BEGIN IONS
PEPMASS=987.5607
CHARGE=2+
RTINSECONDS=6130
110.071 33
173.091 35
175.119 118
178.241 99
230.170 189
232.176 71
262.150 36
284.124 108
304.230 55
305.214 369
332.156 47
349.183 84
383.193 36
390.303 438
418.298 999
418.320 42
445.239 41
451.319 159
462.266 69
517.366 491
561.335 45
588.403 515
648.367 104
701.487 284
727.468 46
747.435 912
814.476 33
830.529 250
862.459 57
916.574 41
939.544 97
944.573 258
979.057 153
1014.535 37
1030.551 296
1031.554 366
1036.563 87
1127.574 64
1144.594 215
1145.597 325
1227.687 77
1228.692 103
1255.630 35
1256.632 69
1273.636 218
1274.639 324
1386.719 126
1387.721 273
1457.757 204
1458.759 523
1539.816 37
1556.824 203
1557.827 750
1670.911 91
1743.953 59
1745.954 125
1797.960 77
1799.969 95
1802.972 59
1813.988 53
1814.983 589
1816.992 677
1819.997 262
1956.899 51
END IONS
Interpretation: (+304.21)-IVAIENPADVSVISSR
Confidence: near certain
Mods: a TMTpro tag on the N-terminus
Theoretical neutral mass: 1973.1118 Da
Matched intensity: 60%
Backbone bonds with an ion: 14 of 15
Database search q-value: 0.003
Cleavage: one end was not made by the enzyme
Stretches of unproven order: P7-A8
Labelled peaks:
175.119 y1
262.150 y2
284.124 int. PAD
305.214 intact tag
332.156 y3-NH3
349.183 y3
383.193 int. PADV
390.303 a1
418.298 b1
445.239 y4-NH3
462.266 y4
517.366 b2
561.335 y5
588.403 b3
648.367 y6
701.487 b4
747.435 y7
830.529 b5
862.459 y8
916.574 a6
944.573 b6
979.057 precursor-NH3++
1030.551 y10
1031.554 y10 isotope
1127.574 y11-NH3
1144.594 y11
1227.687 b9
1228.692 b9 isotope
1255.630 y12-H2O
1273.636 y12
1274.639 y12 isotope
1386.719 y13
1457.757 y14
1556.824 y15

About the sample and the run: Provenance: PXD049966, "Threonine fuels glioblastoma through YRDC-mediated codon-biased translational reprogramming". The material is from Homo sapiens. Conditions of this sample: strain: GSC456; material: glioblastoma stem cells; health: glioblastoma; fraction: 04. Digestion enzyme: trypsin. Recorded with HCD fragmentation (instrument: Orbitrap Fusion Lumos).